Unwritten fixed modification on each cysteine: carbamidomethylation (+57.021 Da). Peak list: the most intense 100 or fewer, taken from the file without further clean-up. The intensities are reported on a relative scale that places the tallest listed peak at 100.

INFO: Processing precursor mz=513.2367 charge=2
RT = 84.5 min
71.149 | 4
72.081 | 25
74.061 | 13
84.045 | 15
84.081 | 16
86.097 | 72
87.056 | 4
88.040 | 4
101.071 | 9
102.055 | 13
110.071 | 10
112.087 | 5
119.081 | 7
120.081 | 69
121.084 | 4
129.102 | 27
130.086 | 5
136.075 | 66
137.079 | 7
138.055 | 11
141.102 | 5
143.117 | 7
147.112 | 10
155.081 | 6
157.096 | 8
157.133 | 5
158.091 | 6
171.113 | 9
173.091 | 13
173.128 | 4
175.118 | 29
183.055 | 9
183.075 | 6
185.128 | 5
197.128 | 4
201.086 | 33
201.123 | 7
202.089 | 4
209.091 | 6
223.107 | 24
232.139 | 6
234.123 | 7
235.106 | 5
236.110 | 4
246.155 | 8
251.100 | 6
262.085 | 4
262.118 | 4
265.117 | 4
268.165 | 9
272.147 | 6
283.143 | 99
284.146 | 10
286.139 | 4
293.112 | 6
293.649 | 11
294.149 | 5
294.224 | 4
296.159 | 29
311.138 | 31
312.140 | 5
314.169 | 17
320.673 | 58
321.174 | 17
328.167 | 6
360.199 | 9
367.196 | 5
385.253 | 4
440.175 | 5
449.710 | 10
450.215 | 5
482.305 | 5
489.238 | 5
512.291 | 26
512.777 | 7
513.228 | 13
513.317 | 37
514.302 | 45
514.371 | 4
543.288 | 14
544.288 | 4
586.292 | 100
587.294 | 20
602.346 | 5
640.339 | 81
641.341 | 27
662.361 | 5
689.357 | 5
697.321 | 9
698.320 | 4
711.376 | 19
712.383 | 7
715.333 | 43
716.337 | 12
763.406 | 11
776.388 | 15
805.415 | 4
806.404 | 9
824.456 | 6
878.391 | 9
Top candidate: FYEPEQGR
Match confidence: confident, 99%
Other possibilities: none close
Chemical formula: C46H64N12O15
Calculated monoisotopic mass: 1024.4614 Da
Precursor error: -2.5 ppm
Bond coverage: 7 of 7
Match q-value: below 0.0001
Stretches of unproven order: none
Explained peaks:
175.12 → y1
232.14 → y2
360.20 → y3
489.24 → y4
586.29 → y5
293.65 → y5²⁺
715.33 → y6
878.39 → y7
311.14 → b2
440.18 → b3
158.09 → y1-NH3
697.32 → y6-H2O
283.14 → a2
84.05 → imm E-H2O
101.07 → imm Q
102.06 → imm E
112.09 → imm R-NH3
120.08 → imm F
136.08 → imm Y
121.08 → imm F M+1
137.08 → imm Y M+1
284.15 → a2 M+1
294.15 → y5²⁺ M+1
312.14 → b2 M+1
587.29 → y5 M+1
698.32 → y6-H2O M+1
716.34 → y6 M+1

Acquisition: Experimental condition: organism: Synechococcus; treatment: cyanophage infection. Digestion enzyme: trypsin. Acquired on Q Exactive with HCD.